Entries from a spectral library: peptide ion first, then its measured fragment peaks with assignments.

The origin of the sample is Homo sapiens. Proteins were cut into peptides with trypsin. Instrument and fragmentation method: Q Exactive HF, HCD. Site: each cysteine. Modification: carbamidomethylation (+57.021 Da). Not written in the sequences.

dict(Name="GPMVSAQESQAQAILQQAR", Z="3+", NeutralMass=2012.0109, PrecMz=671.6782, mz=[1285.576,1268.559,1213.655,1126.616,1086.486,1015.452,1012.531,998.591,997.443,981.546,929.533,927.538,910.514,904.420,900.490,887.397,869.378,865.468,844.458,843.949,801.485,800.496,800.352,799.480,770.909,770.417,761.369,736.417,728.442,720.878,702.297,691.277,663.869,663.370,654.297,643.302,631.266,615.359,598.335,544.246,543.749,543.261,527.211,525.250,508.227,502.274,499.225,486.237,485.261,484.261,472.224,460.276,455.265,435.197,416.177,415.195,398.165,385.191,384.958,374.214,363.025,361.027,360.029,357.195,347.192,345.142,340.163,328.166,327.129,311.135,310.213,309.190,287.134,286.122,271.140,258.107,254.149,246.181,246.156,242.149,240.097,227.175,216.098,215.139,211.664,210.026,200.137,200.103,199.180,198.087,197.127,187.144,185.128,183.076,175.119,173.128,171.076,157.133,155.082,147.113], intensity=[5.53,2.18,3.90,5.33,8.03,11.61,4.15,19.97,4.24,5.80,5.11,33.52,8.55,3.66,3.50,6.06,6.23,5.85,9.28,6.60,6.14,29.74,7.86,78.17,7.34,7.78,3.49,4.02,69.68,11.28,6.25,3.64,6.91,6.84,5.31,4.20,4.50,100.00,2.21,9.96,7.03,9.03,4.18,5.23,4.06,56.64,4.07,4.82,6.48,4.52,8.43,3.67,5.06,3.29,10.16,3.76,4.70,22.22,5.96,17.76,4.83,9.85,2.30,22.57,5.00,3.97,3.96,2.22,6.62,4.44,4.21,2.18,8.69,20.79,3.83,4.72,2.21,3.33,11.11,5.18,3.83,4.21,11.55,4.03,5.39,6.72,2.71,20.39,7.12,4.60,6.64,5.44,4.32,4.95,18.85,2.26,4.53,6.08,18.54,6.90], ion=["b13","b13-17","y11","","b11","b10","","","b10-18","y9-17","","y8","y8-17","","","b9","b9-18","","","","","","b8","y7","","","","","y6","","","","","","b7-17","","","y5","y5-17","","","b6","","b6-18","","y4","","int(PMVSA)","","y4-18","b5","","","","int(SAQE)","int(SQAQ)","","b4","","y3","","","","a4","","int(QES)","","","int(QES-18)","","","","int(SAQ)","b3","int(AQA)","int(QE)","","","y2","int(LQ)","int(QE-18)","int(IL)","int(SQ)","","","","","int(AQ)","int(IL-28)","int(SQ-18)","","","int(AI)","","y1","","","int(AI-28)","b2",""])
ID confidence: confident, 99%

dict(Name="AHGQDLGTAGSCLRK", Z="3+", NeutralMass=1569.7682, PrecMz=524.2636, mz=[949.492,931.482,892.468,791.419,780.359,764.365,762.352,755.326,720.383,703.358,681.842,679.315,672.846,664.341,663.355,622.294,592.286,591.304,576.335,542.272,509.209,495.834,494.918,491.198,477.821,475.247,474.173,416.298,412.179,403.200,396.719,396.211,394.183,381.682,367.684,360.694,332.184,302.060,301.114,301.063,297.654,284.088,266.124,210.636,210.612,209.103,192.077,186.088,181.108,175.119,173.056,171.077,166.061,159.075,155.081,147.112,145.097,145.061,141.065,136.087,131.081,129.102,129.066,127.086,113.071,110.071], intensity=[36.23,5.11,17.03,64.01,8.26,4.49,21.13,4.63,100.00,6.18,14.48,26.12,4.54,4.67,33.84,17.81,16.91,16.00,24.90,6.42,39.58,17.87,4.48,8.42,5.86,4.39,5.93,8.19,5.12,4.78,5.06,19.67,4.21,13.66,14.21,14.20,7.91,5.44,23.41,4.55,12.57,5.09,7.29,28.91,7.29,62.74,16.46,7.61,21.33,4.42,6.74,6.55,13.07,4.09,7.54,5.31,14.97,4.20,5.25,5.94,7.43,23.51,4.53,6.67,4.45,22.83], ion=["y9","y9-18","y8","y7","b8","","b8-18","","y6","y6-17","y13(2+)","b7","","","y5","b6","","","","","b5","","","b5-18","","y9(2+)","","y3","","","","y7(2+)","b4","b8-18(2+)","","y6(2+)","y5(2+)","","int(GQD)","","","","b3","","","b2","","int(GQ)","a2","","","","","int(GT)","","y1","","int(GS)","int(GT-18)","","int(GT-28)","y1-18","int(AG)","","","Imm-H"])
ID confidence: confident, 99%

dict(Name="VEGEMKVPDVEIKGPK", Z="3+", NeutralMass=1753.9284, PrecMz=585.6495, mz=[1590.950,1154.516,1090.523,1089.511,1081.626,1072.508,1025.460,982.557,973.489,960.454,958.505,929.447,911.412,847.422,846.407,828.937,828.440,819.434,811.853,811.370,779.361,770.476,764.407,763.917,756.338,755.838,724.339,723.836,682.378,674.328,671.401,667.347,656.309,635.278,634.304,633.806,602.302,568.752,568.254,567.233,557.244,554.288,545.275,542.365,541.251,536.753,527.261,519.905,510.207,506.234,491.782,487.754,479.243,465.230,456.712,441.197,438.170,429.283,367.165,359.212,358.655,358.163,356.108,301.187,260.143,252.108,251.150,245.076,244.165,244.093,242.186,242.150,229.118,226.082,225.123,223.155,217.082,215.140,213.087,211.337,211.314,208.095,201.123,197.128,195.087,187.144,187.107,187.071,183.149,181.061,175.120,171.149,167.118,147.113,143.118,136.076,131.118,130.087,129.102,127.086], intensity=[4.67,5.20,11.09,6.12,22.38,4.99,12.04,100.00,12.87,14.05,10.00,5.68,4.86,4.67,9.66,10.93,9.84,4.86,19.36,5.77,22.05,13.39,9.94,5.97,17.64,9.28,24.45,10.57,4.68,20.69,12.68,15.34,11.26,11.32,6.05,5.09,9.69,17.49,12.34,22.77,20.32,12.23,30.49,13.00,12.57,6.02,5.53,5.46,4.71,5.42,11.29,11.82,13.92,6.30,6.14,17.81,5.67,11.22,4.74,4.71,4.83,5.69,5.29,16.71,27.44,5.24,18.40,32.52,19.80,5.35,9.38,24.00,25.51,4.65,19.70,5.27,12.21,9.89,6.26,4.66,10.49,5.24,62.06,13.39,11.89,6.19,13.45,10.11,5.85,4.71,25.56,14.28,4.74,13.04,5.93,31.08,49.61,6.04,99.85,4.86], ion=["","","","","y10","","","y9","","","","","","","","y15(2+) iso1","y15(2+)","y15-18(2+)","","","","y7","","y14(2+)","","","","","int(PDVEIK)","","y6","","b6-18","","","","","","","","","","","y5","","","","","","","y9(2+)","","","","","int(PDVE)","","y4","","int(MKV)","","","","y3","","","","","y2","","","","b2","","","","","","","","","","a2","","","","","","","","","","","y1","","","","y1-17","y1-18",""])
ID confidence: confident, 99%

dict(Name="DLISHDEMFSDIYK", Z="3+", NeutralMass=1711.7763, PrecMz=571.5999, mz=[1147.504,1062.424,1033.466,1032.479,950.388,949.342,943.516,916.504,904.428,903.436,872.479,862.319,860.445,841.475,810.362,792.350,775.426,772.387,764.441,742.836,686.798,686.298,665.375,658.392,656.297,643.284,642.780,638.287,625.323,582.255,538.291,518.306,516.288,504.318,495.218,469.169,453.209,423.259,419.239,414.757,382.135,364.127,350.137,347.195,340.125,338.183,320.169,311.176,310.176,292.166,273.485,272.173,267.116,253.093,241.997,229.118,225.099,223.107,219.148,215.138,213.159,210.026,208.070,203.126,201.123,199.180,199.142,197.129,192.015,187.108,185.128,183.150,183.113,175.118,173.129,171.148,169.133,166.061,159.112,157.134,156.101,155.081,147.113,143.118,141.102,136.076,134.993,133.086,130.087,130.065,129.102,127.087,120.081], intensity=[15.10,3.69,2.86,4.02,2.69,3.10,7.23,2.32,3.34,4.18,3.92,2.74,2.52,10.45,10.01,2.35,2.60,12.61,4.07,6.83,3.53,2.64,19.86,2.84,3.31,10.70,9.46,2.62,14.20,7.78,7.26,8.72,3.72,3.49,3.52,3.57,6.62,8.33,9.08,2.16,11.79,2.18,4.09,3.10,8.44,3.15,3.36,2.04,21.15,2.11,3.15,2.24,18.58,7.85,2.32,17.14,11.72,2.10,2.80,3.34,3.65,2.66,2.04,2.73,100.00,3.12,2.43,2.31,2.30,4.15,6.46,3.55,7.64,12.35,15.61,3.26,1.93,2.47,2.31,3.64,3.07,1.97,18.56,1.92,7.18,26.75,11.24,9.02,11.84,2.75,17.00,2.02,46.63], ion=["y9","","","y8","","","","","","y7","","","","","b7","b7-18","","y6","","y12(2+)","y11(2+) iso1","y11(2+)","","","","y10(2+) iso1","y10(2+)","","y5","","y4","","","","","int(SHDE)","int(ISHD)","y3","","","int(HDE)","int(HDE-18)","int(FSD)","","int(SHD)","int(ISH)","int(ISH-18)","","y2","y2-18","","","","int(HD)","","b2","int(SH)","","","","","","","","a2","","","","","","","","","","","","","","","","","","y1","","","Imm-Y","","","y1-17","","y1-18","","Imm-F"])
ID confidence: confident, 99%